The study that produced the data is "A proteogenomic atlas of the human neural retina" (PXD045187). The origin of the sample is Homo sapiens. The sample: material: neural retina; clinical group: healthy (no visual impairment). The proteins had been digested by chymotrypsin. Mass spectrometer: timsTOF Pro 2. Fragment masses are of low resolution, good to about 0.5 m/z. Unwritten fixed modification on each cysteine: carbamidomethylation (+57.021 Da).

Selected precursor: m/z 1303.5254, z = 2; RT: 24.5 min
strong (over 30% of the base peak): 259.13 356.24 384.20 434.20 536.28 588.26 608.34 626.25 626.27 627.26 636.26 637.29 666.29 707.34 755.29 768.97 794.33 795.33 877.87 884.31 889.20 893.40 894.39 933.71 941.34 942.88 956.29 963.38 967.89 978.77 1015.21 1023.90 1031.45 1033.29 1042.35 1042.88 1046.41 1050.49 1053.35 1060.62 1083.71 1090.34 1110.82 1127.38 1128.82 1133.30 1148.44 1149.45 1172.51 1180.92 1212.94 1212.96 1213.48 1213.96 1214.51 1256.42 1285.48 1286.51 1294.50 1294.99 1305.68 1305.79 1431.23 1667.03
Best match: EKDYEEVGVDSVEGEGEEEGEEY
How sure: near certain, 99%
PTMs: none; Molecular formula: C108H156N24O51; Error: +0.4 ppm; Explained intensity: 23%; Bond coverage: 9 of 22; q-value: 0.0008; Stretches of unproven order: E1-Y4, G8-V12, G14-E15, E19-Y23
What each peak is:
536.28 → b4
626.27 → y5
755.29 → y6
794.33 → b6
795.33 → b6 13C
884.31 → y7
893.40 → b7
941.34 → y8
1031.45 → b9-H2O
1127.38 → y10
1256.42 → y11
1294.50 → precursor-H2O^2